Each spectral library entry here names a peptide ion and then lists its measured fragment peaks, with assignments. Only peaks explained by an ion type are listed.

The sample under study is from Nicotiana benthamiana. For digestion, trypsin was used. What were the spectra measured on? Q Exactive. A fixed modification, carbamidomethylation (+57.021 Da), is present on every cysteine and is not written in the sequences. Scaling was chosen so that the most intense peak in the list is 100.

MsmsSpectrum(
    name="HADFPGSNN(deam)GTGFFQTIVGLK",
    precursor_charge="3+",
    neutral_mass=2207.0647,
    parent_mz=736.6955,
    peakList=[(101.071, 7, "immonium Q"), (110.072, 30, "immonium H"), (120.081, 100, "immonium F"), (127.050, 2, "int(GS-H2O)"), (129.102, 21, "y1-H2O"), (130.086, 12, "y1-NH3"), (143.118, 6, "int(GL-CO)"), (145.061, 5, "int(GS)"), (147.113, 26, "y1"), (155.081, 3, "int(PG)"), (159.076, 5, "int(GT)"), (171.112, 4, "int(GL)"), (181.110, 5, "a2"), (187.144, 3, "int(TI-CO)"), (197.128, 2, "int(TI-H2O)"), (202.082, 3, "int(SN)"), (209.103, 19, "b2"), (212.103, 6, "int(QT-H2O)"), (213.160, 3, "int(IV)"), (215.139, 5, "int(TI)"), (230.113, 4, "int(QT)"), (259.105, 3, "int(GSN)"), (260.197, 4, "y2"), (270.181, 2, "int(IVG)"), (276.134, 7, "int(FQ)"), (284.630, 4, "b5++"), (306.118, 10, "b3-H2O"), (317.218, 34, "y3"), (324.130, 16, "b3"), (356.157, 3, "int(PGSN)"), (359.170, 5, "int(FQT-H2O)"), (377.182, 3, "int(FQT)"), (416.287, 22, "y4"), (443.205, 10, "a4"), (453.184, 2, "b4-H2O"), (453.275, 2, "y8++"), (471.198, 44, "b4"), (529.370, 8, "y5"), (541.219, 2, "b11-H2O++"), (541.714, 3, "b11-NH3++"), (568.247, 4, "b5"), (569.730, 3, "b12-H2O++"), (570.235, 3, "b12-H2O++ M+1"), (625.268, 11, "b6"), (625.352, 2, "y12-H2O++"), (625.853, 2, "y12-H2O++ M+1"), (630.420, 21, "y6"), (694.292, 8, "b7-H2O"), (712.296, 9, "b7"), (740.467, 3, "y7-H2O"), (741.458, 6, "y7-NH3"), (758.478, 17, "y7"), (808.340, 3, "b8-H2O"), (826.346, 9, "b8"), (905.547, 33, "y8"), (941.380, 3, "b9"), (998.393, 6, "b10"), (1052.614, 9, "y9"), (1109.640, 16, "y10"), (1139.452, 4, "b12-NH3"), (1156.460, 6, "b12"), (1210.690, 5, "y11"), (1267.700, 3, "y12"), (1286.518, 3, "b13-NH3"), (1303.534, 4, "b13"), (1382.723, 2, "y13"), (1383.731, 2, "y13 M+1")]
)
Conf.: 99%